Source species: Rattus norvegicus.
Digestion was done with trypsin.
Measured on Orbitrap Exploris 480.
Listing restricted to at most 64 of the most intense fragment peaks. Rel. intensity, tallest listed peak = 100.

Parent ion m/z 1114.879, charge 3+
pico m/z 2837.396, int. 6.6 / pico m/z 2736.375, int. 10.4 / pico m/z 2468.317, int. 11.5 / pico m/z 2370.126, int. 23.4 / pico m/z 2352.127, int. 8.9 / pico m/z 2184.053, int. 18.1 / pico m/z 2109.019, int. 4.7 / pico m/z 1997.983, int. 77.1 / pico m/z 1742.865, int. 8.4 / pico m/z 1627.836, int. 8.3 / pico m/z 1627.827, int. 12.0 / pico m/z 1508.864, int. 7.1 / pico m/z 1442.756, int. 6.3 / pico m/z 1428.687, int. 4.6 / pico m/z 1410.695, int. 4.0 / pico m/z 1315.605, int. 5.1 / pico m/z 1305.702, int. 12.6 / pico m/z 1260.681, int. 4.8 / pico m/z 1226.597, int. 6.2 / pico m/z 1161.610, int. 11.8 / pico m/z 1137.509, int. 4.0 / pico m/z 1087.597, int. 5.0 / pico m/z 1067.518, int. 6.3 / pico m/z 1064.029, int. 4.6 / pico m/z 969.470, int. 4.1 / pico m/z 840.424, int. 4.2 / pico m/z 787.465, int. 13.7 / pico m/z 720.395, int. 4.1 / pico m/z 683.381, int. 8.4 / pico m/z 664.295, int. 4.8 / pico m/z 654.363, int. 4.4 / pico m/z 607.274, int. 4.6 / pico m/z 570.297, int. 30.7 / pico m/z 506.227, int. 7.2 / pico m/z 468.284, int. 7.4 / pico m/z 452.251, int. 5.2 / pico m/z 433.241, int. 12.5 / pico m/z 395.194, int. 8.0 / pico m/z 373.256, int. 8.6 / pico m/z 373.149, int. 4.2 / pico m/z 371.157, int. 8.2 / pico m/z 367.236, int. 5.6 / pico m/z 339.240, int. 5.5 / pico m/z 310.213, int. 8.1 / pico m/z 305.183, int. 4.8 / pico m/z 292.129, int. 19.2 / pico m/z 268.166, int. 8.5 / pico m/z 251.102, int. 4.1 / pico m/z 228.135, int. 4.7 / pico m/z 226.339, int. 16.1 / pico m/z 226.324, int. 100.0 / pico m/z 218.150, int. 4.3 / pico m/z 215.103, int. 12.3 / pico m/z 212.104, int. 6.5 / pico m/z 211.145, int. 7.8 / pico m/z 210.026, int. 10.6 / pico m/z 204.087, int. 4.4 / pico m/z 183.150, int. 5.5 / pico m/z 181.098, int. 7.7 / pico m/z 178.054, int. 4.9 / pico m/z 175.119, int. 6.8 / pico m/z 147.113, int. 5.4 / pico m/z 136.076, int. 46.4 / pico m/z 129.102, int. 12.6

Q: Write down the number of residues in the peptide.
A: Its length is 30 residues.

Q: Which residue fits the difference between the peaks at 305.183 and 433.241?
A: Delta = 128.058; match: glutamine (Q) (residue mass 128.059).

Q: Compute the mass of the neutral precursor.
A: 3341.615 Da, i.e. (m/z − 1.00728) × 3.

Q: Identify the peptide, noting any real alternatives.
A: VDYQTGPIVWGEPGTN(deam)GQHAFYQLIHQGTK, 0.98

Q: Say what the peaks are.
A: y1-H2O (129.102), imm. Y (136.076), y1 (147.113), internal-PI-CO (183.150), internal-PI (211.145), b2 (215.103), internal-GPI (268.166), internal-YQ (292.129), y3 (305.183), internal-PIV (310.213), internal-GPIV (367.236), internal-PGTN(deam) (371.157), internal-WGE (373.149), y4 (433.241), b4 (506.227), y5 (570.297), b5 (607.274), b6 (664.295), y6 (683.381), y19++ (1064.029), y9 (1087.597), y22-NH3++ (1226.597), y11 (1305.702), y26-NH3++ (1410.695), y12 (1442.756), y14 (1627.836), y15 (1742.865), y18 (1997.983), y19-H2O (2109.019), y20 (2184.053), y21-H2O (2352.127), y21 (2370.126), y25 (2736.375), y26 (2837.396)

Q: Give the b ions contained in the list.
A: b2, b4, b5 and b6.

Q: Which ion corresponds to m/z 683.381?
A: m/z 683.381: y6, the last 6 residues (IHQGTK), charge 1+.